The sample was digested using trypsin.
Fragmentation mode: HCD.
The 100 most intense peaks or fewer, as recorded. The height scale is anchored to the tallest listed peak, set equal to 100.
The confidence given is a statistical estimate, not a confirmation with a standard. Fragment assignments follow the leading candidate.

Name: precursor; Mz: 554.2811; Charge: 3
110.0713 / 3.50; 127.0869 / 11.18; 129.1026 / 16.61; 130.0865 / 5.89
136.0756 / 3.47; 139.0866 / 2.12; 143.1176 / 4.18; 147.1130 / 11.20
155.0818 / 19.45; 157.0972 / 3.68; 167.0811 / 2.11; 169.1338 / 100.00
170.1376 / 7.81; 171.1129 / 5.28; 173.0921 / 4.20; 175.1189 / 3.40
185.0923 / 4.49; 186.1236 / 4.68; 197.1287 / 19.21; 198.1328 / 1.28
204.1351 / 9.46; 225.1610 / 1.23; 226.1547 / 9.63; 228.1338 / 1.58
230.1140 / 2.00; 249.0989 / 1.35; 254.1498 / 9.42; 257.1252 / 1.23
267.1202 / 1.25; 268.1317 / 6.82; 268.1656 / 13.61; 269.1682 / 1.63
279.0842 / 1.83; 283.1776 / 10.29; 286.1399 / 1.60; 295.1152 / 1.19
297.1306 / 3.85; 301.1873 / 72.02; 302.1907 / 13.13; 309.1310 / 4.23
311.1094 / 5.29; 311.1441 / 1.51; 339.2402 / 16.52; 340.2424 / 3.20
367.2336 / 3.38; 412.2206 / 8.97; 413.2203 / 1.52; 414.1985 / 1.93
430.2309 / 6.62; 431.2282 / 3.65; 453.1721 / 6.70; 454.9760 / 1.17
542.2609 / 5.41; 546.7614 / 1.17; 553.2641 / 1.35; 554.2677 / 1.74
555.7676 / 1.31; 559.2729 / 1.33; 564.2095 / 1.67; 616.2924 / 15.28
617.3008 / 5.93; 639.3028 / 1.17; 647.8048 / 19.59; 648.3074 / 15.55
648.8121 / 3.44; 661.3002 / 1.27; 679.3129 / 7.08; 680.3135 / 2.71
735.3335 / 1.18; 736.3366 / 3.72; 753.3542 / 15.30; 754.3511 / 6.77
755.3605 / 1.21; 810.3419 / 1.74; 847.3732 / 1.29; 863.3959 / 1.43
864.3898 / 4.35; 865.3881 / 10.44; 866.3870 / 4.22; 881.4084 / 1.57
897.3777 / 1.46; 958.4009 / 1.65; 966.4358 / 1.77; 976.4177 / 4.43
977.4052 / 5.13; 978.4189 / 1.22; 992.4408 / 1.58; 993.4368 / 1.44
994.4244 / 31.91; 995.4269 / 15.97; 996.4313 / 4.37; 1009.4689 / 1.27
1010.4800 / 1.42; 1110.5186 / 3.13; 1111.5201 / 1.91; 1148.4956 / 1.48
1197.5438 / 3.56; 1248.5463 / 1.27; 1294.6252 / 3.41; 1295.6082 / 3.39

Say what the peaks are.
147.11 (y1), 204.14 (y2), 301.19 (y3), 430.23 (y4), 559.27 (y5), 616.29 (y6), 753.35 (y7), 881.41 (y8), 1009.47 (y9), 1110.52 (y10), 1197.54 (y11), 647.80 (y12 2+), 171.11 (b2), 268.17 (b3), 367.23 (b4), 129.10 (y1-H2O), 130.09 (y1-NH3), 186.12 (y2-H2O), 283.18 (y3-H2O), 412.22 (y4-H2O), 863.40 (y8-H2O), 864.39 (y8-NH3), 992.44 (y9-NH3), 546.76 (y10-H2O 2+), 143.12 (a2), 339.24 (a4), 254.15 (int. GPV), 268.13 (int. PST-H2O), 286.14 (int. PST), 414.20 (int. PSTQ), 453.17 (int. HGEE), 542.26 (int. PSTQQ), 679.31 (int. PSTQQH), 110.07 (imm. H), 269.17 (b3 13C), 302.19 (y3 13C), 340.24 (a4 13C), 413.22 (y4-H2O 13C), 617.30 (y6 13C), 648.31 (y12 2+ 13C), 648.81 (y12 2+ 13C2), 680.31 (int. PSTQQH 13C), 754.35 (y7 13C), 755.36 (y7 13C2), 993.44 (y9-NH3 13C), 1010.48 (y9 13C), 1111.52 (y10 13C)

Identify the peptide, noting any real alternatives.
LGPVPSTQQHGEEPGK [near certain, 99%]

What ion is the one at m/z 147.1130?
What appears at m/z 147.1130 is y1, namely the last residue (K), charge 1+.